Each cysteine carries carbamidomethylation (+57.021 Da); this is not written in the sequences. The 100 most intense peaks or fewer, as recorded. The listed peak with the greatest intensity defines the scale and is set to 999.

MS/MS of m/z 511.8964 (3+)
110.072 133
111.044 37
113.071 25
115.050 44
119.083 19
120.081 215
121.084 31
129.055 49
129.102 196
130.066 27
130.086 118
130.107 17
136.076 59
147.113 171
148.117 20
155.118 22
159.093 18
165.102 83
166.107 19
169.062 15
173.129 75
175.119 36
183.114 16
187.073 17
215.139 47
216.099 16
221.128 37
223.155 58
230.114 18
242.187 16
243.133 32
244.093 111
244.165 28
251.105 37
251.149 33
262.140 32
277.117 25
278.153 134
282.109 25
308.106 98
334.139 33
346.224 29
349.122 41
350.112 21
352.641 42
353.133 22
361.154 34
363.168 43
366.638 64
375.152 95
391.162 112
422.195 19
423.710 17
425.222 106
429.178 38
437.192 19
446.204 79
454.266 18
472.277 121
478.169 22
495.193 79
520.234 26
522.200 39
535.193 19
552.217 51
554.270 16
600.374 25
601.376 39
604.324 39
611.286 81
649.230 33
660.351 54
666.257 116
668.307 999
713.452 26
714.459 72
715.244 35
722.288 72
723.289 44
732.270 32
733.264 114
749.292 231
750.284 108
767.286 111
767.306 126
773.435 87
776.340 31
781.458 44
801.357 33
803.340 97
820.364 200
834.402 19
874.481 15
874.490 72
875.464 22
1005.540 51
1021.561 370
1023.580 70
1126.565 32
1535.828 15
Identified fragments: 668.307 y6+, 749.292 b7-H2O+, 120.081 F immonium, 129.102 y1-H2O+, 147.113 y1+, 278.153 y2+, 110.072 H immonium, 767.306 b7+, 130.086 y1-NH3+, 666.257 b6+, 391.162 internal GGEF, 244.093 internal GGE, 750.284 b7-NH3+, 425.222 y3+, 375.152 b7-H2O++, 611.286 y5+, 495.193 b4+, 552.217 b5+, 115.050 internal GG, 349.122 b3-H2O+, 334.139 internal GEF, 649.230 b6-NH3+, 121.084 F immonium isotope, 277.117 internal EF, 478.169 b4-NH3+, 350.112 b3-NH3+, 148.117 y1+ isotope, 535.193 b5-NH3+, 437.192 internal NHQG, 130.107 y1-H2O+ isotope, 187.073 internal GE, 216.099 internal NT, 554.270 y4+, 169.062 internal GE-H2O
Matches: {"DNHQGNTVGGEFMK": "high"}
PTMs: none | Formula: C63H96N20O23S | Theoretical neutral mass: 1532.6678 Da | Bonds covered: 10 of 13 | Protein match: Protein DD3-3 (NEMVEDRAFT_v1g100529, A7S197) | Residues: 266-279 | Neutral mass: 1532.667 Da | Order not fixed by the main ion series: D1-Q4

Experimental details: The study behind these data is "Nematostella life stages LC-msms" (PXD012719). The sample was prepared from Nematostella vectensis. The proteins were cleaved with trypsin. The peptides were measured on Q Exactive. The peak lists were processed by MaxQuant, which moves fragments of known charge to their 1+ m/z.